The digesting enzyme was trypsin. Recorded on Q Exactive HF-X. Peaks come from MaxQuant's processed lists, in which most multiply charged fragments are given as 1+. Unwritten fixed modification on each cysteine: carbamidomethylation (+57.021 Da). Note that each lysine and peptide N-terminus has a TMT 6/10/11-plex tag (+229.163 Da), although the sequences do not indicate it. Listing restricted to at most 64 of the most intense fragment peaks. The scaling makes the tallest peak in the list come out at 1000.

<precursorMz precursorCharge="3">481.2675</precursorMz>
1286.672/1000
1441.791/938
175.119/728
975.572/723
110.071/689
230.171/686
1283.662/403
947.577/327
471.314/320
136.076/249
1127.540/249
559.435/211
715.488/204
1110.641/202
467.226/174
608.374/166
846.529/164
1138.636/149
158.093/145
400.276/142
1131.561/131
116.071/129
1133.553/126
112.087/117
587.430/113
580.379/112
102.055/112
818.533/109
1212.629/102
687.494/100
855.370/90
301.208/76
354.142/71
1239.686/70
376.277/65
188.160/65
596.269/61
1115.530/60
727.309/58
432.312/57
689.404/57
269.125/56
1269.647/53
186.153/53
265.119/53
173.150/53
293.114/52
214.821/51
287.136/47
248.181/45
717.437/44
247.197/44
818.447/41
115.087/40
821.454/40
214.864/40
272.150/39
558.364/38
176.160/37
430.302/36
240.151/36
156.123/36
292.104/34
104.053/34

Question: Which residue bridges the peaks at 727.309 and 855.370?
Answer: The peaks are 128.061 apart, matching glutamine (Q) with residue mass 128.059.

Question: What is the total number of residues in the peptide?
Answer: Length: 7 residues.

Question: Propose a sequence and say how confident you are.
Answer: KQMEYER (confidence 99%)

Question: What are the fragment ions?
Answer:
1441.79: precursor
175.12: y1
975.57: b4
230.17: cleaved tag
947.58: a4
136.08: imm. Y
559.44: a1
715.49: b2
1110.64: a5
467.23: y3
846.53: b3
1138.64: b5
158.09: y1-NH3
112.09: imm. R-NH3
587.43: b1
102.06: imm. E
818.53: a3
687.49: a2
855.37: y6
596.27: y4
727.31: y5
287.14: y2-NH3
104.05: imm. M

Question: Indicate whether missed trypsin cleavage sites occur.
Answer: 1, namely after K1.

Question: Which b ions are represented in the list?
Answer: b1, b2, b3, b4 and b5.

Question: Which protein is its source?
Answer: ATP-binding cassette sub-family F member 1 (ABCF1, Q8NE71), residues 263 to 269.

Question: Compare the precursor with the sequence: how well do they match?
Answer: The calculated m/z equals 481.2673; accordingly, the error equals +0.4 ppm.